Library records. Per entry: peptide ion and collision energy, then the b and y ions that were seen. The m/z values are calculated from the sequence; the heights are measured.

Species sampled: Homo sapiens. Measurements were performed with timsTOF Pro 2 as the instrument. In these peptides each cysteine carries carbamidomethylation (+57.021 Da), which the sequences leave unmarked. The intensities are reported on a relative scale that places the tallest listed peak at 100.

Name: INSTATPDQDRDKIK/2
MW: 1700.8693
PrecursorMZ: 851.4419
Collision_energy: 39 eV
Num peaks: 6
315.166 100 b3
659.420 32 y5
902.505 43 y7
1043.464 22 b10
1114.585 40 y9
1286.670 13 y11

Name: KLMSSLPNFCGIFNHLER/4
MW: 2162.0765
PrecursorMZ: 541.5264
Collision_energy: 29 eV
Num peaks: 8
277.656 81 y4 2+
493.264 19 y8 2+
547.291 100 b5
554.305 15 y4
660.375 15 b6
815.416 88 y6
871.471 14 b8
985.521 35 y8

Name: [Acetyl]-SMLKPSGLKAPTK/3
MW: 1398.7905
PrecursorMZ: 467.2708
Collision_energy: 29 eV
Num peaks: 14
248.160 23 y2
261.090 19 b2
272.676 33 y5 2+
345.213 100 y3
374.174 64 b3
416.250 41 y4
449.771 80 y9 2+
513.819 55 y10 2+
528.299 43 b10 2+
544.345 28 y5
657.429 34 y6
714.451 42 y7
801.483 41 y8
898.536 56 y9

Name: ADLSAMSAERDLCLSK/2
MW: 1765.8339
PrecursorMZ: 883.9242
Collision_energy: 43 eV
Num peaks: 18
347.229 66 y3
387.187 42 b4
458.225 80 b5
507.260 71 y4
589.265 85 b6
620.344 44 y5
676.297 73 b7
735.371 17 y6
891.472 36 y7
1020.514 37 y8
1091.551 37 y9
1147.505 20 b11
1178.583 19 y10
1260.589 100 b12
1309.624 37 y11
1380.661 22 y12
1420.620 83 b13
1533.704 17 b14

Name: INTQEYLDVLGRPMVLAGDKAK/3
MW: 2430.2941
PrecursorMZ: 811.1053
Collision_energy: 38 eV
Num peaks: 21
329.182 74 b3
346.245 86 y3
351.711 58 y7 2+
457.241 15 b4
515.292 76 y10 2+
586.283 30 b5
589.330 16 y6
621.853 100 y12 2+
678.395 19 y13 2+
702.414 70 y7
727.929 73 y14 2+
785.443 64 y15 2+
801.483 32 y8
841.985 50 y16 2+
923.516 15 y17 2+
988.038 15 y18 2+
1029.576 14 y10
1043.536 91 b19 2+
1052.067 28 y19 2+
1102.591 42 y20 2+
1454.851 15 y14

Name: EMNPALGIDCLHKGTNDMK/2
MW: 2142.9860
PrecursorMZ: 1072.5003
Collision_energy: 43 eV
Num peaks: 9
278.153 49 y2
656.307 19 b6
713.329 19 b7
826.413 79 b8
930.446 100 y8
1431.672 64 y12
1479.708 38 b13
1488.693 38 y13
1601.777 91 y14

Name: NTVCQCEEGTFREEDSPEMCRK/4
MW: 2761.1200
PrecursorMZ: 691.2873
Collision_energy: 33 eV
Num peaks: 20
216.098 11 b2
232.126 22 y3 2+
303.214 57 y2
315.166 75 b3
410.694 35 y6 2+
454.210 39 y7 2+
463.245 10 y3
576.245 57 y9 2+
594.285 100 y4
640.766 10 y10 2+
718.816 39 y11 2+
820.380 34 y6
842.875 19 y13 2+
871.385 21 y14 2+
907.412 20 y7
935.907 93 y15 2+
1000.428 50 y16 2+
1022.439 61 y8
1080.443 21 y17 2+
1144.472 10 y18 2+

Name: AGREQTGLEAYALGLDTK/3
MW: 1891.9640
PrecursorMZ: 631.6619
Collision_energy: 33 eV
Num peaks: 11
363.187 100 y3
533.293 97 y5
542.268 55 b5
597.324 31 y11 2+
646.377 49 y6
700.337 15 b7
717.414 35 y7
813.421 15 b8
942.464 17 b9
951.515 79 y9
1080.557 20 y10

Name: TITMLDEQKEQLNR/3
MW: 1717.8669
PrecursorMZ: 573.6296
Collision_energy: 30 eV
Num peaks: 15
289.162 66 y2
402.246 100 y3
458.254 61 y7 2+
522.775 51 y8 2+
530.305 25 y4
580.289 44 y9 2+
636.831 64 y10 2+
659.321 24 b11 2+
659.347 72 y5
702.351 14 y11 2+
752.875 82 y12 2+
787.442 72 y6
915.501 23 y7
1044.543 30 y8
1159.570 61 y9

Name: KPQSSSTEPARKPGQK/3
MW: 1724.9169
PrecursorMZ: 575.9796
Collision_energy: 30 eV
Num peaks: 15
429.246 100 y4
505.791 41 y9 2+
528.278 28 b5
557.341 60 y5
599.831 15 y11 2+
615.310 38 b6
686.863 13 y13 2+
750.892 37 y14 2+
790.413 31 b15 2+
799.418 46 y15 2+
845.400 44 b8
881.532 74 y8
1198.654 32 y11
1285.686 13 y12
1372.718 74 y13

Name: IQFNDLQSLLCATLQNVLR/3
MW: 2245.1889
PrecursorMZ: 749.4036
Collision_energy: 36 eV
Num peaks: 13
387.271 13 y3
501.314 97 y4
618.288 15 b5
629.373 47 y5
731.372 100 b6
742.457 89 y6
843.505 15 y7
859.431 15 b7
914.542 75 y8
929.496 64 y16 2+
1074.572 31 y9
1172.631 59 b10
1187.656 91 y10